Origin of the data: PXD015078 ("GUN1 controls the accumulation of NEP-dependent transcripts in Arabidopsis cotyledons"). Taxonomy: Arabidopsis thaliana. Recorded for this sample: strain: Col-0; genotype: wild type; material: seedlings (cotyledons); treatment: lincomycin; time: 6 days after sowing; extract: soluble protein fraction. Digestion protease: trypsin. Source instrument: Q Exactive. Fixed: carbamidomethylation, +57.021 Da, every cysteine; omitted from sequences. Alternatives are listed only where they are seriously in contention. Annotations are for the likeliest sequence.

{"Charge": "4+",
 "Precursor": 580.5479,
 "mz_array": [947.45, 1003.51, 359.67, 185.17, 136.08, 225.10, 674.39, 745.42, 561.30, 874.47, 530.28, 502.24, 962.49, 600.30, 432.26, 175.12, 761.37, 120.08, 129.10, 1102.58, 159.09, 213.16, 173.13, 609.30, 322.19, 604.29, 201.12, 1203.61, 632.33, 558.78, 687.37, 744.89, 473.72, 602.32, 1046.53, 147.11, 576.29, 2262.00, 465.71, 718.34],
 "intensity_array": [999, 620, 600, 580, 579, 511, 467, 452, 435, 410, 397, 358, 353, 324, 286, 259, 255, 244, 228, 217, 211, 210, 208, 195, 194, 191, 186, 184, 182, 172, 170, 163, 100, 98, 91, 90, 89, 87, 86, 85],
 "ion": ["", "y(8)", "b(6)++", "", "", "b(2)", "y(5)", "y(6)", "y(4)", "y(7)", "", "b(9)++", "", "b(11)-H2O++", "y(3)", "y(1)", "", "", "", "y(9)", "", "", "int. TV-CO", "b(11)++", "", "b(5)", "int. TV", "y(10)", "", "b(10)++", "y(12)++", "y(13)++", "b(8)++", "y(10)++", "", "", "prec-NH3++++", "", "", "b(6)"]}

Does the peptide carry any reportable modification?
No, none.

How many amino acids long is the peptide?
20 residues long.

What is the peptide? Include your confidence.
1. SHIEHNLDGLTVEEALEKER (99%)

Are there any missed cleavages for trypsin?
Cleavage did not occur after K18; the total is 1.

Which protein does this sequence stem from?
Linoleate 9S-lipoxygenase 1 (LOX1, Q06327), residues 406 to 425 (other genes whose proteins hold it: 2).